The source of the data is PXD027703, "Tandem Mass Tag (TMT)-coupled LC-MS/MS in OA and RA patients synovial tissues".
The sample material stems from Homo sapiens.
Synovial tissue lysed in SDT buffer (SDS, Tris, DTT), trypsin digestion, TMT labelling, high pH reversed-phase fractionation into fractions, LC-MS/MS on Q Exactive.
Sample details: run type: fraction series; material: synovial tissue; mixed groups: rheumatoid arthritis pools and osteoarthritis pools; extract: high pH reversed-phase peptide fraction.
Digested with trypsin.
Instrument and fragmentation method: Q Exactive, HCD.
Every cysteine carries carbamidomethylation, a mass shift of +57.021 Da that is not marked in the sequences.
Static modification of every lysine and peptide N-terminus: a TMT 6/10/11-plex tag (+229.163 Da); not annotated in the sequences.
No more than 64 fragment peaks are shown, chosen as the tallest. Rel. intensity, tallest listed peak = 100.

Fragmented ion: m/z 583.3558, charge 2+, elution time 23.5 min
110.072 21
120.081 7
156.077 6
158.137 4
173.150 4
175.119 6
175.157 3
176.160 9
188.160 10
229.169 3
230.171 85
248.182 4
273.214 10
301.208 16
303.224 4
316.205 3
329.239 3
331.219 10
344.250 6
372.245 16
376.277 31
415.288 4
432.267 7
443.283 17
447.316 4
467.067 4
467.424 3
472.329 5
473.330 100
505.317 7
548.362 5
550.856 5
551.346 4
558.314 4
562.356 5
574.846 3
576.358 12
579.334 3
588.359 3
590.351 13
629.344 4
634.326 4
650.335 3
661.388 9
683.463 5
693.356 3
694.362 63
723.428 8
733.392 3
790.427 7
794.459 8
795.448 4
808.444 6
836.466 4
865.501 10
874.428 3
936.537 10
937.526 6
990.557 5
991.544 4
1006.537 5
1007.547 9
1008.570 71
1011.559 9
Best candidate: AAAFAEK (0.99)
Mods: only the fixed ones | Formula: C48[13C]8H90N10[15N]2O14 | Calculated monoisotopic mass: 1164.6909 Da | Precursor mass error: +5.3 ppm | Cleavages seen: 6 of 6 | Precursor neutral mass: 1164.697 Da | Residues whose order the peaks leave open: none
Fragment ions: 120.081 is imm. F, 230.171 is tag ion, 273.214 is a1, 301.208 is b1, 344.250 is a2, 372.245 is b2, 376.277 is y1, 415.288 is a3, 443.283 is b3, 505.317 is y2, 562.356 is a4, 574.846 is precursor-NH3++, 576.358 is y3, 590.351 is b4, 661.388 is b5, 723.428 is y4, 790.427 is b6, 794.459 is y5, 865.501 is y6